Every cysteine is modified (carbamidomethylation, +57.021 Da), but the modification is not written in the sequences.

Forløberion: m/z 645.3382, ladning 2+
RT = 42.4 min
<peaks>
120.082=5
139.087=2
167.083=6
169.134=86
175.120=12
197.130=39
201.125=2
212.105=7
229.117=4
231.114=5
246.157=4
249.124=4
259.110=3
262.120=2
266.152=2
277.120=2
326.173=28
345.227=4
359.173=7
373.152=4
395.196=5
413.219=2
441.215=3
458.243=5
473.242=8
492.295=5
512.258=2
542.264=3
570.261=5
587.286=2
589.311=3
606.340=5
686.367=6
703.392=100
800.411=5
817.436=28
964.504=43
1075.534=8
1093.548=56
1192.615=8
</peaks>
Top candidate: PVEFNPNFVAR
How sure: very strong, 99%
Mods: none | Error: +4.2 ppm | Matched intensity: 93% | Source protein: Multifunctional methyltransferase subunit TRM112-like protein (TRMT112, Q9UI30) | Organism: Homo sapiens
Fragment annotation: 120.082 Imm-F | 169.134 a(2) | 175.120 y(1) | 197.130 b(2) | 212.105 NP internal | 246.157 y(2) | 249.124 EF-CO internal | 259.110 EF-H2O internal | 262.120 FN internal | 277.120 EF internal | 326.173 b(3) | 345.227 y(3) | 359.173 FNP internal | 458.243 PNFV internal | 473.242 b(4) | 492.295 y(4) | 570.261 b(5)-NH3 | 587.286 b(5) | 589.311 y(5)-NH3 | 606.340 y(5) | 686.367 y(6)-NH3 | 703.392 y(6) | 800.411 y(7)-NH3 | 817.436 y(7) | 964.504 y(8) | 1075.534 y(9)-H2O | 1093.548 y(9) | 1192.615 y(10)

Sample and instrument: Sampled organism(s): Homo sapiens. Peptides were fragmented with HCD.